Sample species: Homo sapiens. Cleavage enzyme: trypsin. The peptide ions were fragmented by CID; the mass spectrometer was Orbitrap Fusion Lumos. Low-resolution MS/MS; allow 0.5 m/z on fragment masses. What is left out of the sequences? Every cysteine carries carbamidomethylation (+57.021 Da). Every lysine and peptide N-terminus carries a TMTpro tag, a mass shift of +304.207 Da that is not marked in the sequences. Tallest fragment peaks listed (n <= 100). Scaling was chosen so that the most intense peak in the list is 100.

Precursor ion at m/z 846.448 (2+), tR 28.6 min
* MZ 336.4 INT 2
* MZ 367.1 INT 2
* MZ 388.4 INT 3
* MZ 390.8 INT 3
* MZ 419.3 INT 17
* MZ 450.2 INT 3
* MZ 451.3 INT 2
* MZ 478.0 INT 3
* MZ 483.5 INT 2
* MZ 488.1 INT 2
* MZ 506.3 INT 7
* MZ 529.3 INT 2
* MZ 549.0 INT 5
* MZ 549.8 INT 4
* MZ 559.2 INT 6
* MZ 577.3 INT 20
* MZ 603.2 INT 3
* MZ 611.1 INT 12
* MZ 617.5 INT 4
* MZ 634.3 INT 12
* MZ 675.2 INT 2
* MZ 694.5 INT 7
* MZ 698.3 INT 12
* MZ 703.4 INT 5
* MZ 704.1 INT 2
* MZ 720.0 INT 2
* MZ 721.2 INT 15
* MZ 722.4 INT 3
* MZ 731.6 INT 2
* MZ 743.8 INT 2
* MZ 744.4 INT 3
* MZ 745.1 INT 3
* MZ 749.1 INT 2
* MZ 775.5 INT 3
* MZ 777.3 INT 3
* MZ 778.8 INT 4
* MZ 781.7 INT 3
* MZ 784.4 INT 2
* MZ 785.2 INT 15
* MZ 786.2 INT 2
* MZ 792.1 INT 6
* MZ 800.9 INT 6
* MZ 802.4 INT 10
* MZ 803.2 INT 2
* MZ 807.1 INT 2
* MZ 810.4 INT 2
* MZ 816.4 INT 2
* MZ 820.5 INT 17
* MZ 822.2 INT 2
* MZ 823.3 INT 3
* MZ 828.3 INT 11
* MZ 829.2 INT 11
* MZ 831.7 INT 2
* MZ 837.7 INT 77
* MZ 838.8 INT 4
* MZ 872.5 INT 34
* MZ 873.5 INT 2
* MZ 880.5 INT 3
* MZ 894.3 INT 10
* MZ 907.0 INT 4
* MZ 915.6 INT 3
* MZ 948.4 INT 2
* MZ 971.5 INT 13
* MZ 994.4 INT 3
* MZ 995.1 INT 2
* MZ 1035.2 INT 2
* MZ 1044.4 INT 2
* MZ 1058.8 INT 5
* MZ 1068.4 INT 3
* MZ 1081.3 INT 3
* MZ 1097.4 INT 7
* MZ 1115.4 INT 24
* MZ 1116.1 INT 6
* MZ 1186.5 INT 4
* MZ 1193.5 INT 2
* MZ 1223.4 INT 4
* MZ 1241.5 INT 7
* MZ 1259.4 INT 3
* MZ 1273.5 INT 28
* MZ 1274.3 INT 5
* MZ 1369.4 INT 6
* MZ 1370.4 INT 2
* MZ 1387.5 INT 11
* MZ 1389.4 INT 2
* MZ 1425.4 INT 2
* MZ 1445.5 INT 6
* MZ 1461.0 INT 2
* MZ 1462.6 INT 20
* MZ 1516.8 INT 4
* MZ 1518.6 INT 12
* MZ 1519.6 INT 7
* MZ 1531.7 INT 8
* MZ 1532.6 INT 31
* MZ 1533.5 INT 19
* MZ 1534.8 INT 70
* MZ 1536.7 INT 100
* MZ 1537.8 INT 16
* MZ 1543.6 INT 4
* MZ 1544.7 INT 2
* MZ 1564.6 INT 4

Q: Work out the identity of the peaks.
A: y2 +CK at 611.1, y3 +S at 698.3, y4 +S at 785.2, y5 +S at 872.5, y6 +V at 971.5, y8 +GS at 1115.4, y9 +A at 1186.5, y10 +S at 1273.5, b1 +N at 419.3, b2 +S at 506.3, b3 +A at 577.3, b4 +G at 634.3, b5 +S at 721.2, b6 +V at 820.5, b8 +SS at 994.4, b10 +SC at 1241.5, b2-H2O at 488.1, b3-H2O at 559.2, b5-H2O at 703.4, b6-H2O at 802.4, b10-H2O at 1223.4, parent-H2O^2+ at 837.7, b5 M+1 at 722.4, y4 M+1 at 786.2, y5 M+1 at 873.5, y10 M+1 at 1274.3

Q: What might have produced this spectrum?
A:
1) NSAGSVSSSCK [99%]

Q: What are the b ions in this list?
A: b1, b2, b3, b4, b5, b6, b8 and b10.